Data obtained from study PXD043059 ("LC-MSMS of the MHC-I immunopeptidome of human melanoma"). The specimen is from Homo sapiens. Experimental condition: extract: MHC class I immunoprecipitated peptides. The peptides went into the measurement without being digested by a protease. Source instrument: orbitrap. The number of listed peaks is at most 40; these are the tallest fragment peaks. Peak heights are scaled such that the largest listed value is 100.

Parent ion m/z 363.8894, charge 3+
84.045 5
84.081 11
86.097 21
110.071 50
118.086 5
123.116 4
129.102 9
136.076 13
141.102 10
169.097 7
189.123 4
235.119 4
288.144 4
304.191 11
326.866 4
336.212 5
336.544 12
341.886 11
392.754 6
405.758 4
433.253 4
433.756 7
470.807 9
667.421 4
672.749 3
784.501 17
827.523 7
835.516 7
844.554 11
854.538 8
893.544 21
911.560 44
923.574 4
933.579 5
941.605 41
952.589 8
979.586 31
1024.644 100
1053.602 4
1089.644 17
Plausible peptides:
* HPAPTRKIAV	99%
Mods: none
Elemental formula: C49H84N16O12
Monoisotopic mass: 1088.6455 Da
Intensity explained: 28%
Neutral mass: 1088.646 Da
Residues whose order the peaks leave open: P4-I8
Fragment ions: {"immonium K-NH3": 84.08, "immonium L/I": 86.10, "immonium H": 110.07, "y1": 118.09, "y2": 189.12, "b2": 235.12, "b3-H2O": 288.14, "y7++": 392.75, "internal PTRKIA": 667.42, "y7": 784.50, "y9": 952.59, "precursor": 1089.64}